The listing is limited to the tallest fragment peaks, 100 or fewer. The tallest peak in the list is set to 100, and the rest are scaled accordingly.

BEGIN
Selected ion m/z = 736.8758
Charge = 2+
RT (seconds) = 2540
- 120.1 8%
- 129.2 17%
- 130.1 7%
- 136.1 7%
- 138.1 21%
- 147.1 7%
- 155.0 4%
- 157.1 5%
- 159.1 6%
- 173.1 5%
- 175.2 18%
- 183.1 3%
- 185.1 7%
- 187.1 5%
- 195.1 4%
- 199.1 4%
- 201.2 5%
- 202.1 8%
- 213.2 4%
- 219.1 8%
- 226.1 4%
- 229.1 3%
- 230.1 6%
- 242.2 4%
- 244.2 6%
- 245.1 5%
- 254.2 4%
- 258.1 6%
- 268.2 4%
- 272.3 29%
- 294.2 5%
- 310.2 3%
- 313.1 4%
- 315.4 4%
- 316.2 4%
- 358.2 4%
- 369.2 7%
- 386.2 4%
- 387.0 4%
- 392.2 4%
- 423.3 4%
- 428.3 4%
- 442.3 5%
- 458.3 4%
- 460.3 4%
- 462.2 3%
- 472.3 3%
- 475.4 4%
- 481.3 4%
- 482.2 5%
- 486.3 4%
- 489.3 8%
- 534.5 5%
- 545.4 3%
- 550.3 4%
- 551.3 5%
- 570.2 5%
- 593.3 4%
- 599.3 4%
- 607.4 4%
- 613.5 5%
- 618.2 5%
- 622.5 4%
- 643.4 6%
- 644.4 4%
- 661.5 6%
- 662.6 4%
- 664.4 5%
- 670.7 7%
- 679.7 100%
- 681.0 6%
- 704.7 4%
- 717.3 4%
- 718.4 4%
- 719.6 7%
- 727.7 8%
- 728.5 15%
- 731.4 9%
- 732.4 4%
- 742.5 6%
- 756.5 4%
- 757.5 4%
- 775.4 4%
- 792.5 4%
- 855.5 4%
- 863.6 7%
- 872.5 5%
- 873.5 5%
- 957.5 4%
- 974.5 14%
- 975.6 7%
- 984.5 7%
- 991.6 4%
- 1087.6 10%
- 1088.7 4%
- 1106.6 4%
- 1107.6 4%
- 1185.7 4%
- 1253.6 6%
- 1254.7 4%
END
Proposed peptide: DNRINELENSLR
Assignment confidence: confident, 99%
Modified residues: none; Molecular formula: C59H101N21O23; Monoisotopic mass: 1471.7379 Da; Mass error: -0.6 ppm; Matched intensity: 37%; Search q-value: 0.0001; Residues whose order the peaks leave open: N5-E6, N9-S10
Marked peaks: [(679.7, "y11^2"), (175.2, "y1"), (974.5, "y8"), (1087.6, "y9"), (731.4, "y6"), (727.7, "precursor-H2O^2"), (489.3, "y4"), (202.1, "a2"), (975.6, "y8 iso1"), (984.5, "b8"), (369.2, "b3-NH3"), (230.1, "b2"), (742.5, "b6"), (482.2, "b4-NH3"), (157.1, "y1-H2O"), (386.2, "b3"), (1088.7, "y9 iso1"), (855.5, "b7"), (957.5, "y8-NH3"), (1185.7, "b10"), (213.2, "b2-NH3"), (732.4, "y6 iso1"), (481.3, "b4-H2O"), (472.3, "y4-NH3")]

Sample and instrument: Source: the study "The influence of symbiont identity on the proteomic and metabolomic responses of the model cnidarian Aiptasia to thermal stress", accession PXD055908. The biological source of the sample is Exaiptasia diaphana. Recorded for this sample: material: host tissue fraction (symbionts removed). The protein sample was treated with trypsin for digestion. Instrument = Orbitrap Fusion Lumos; fragmentation = HCD. The fragment scans are low resolution (about ±0.5 m/z).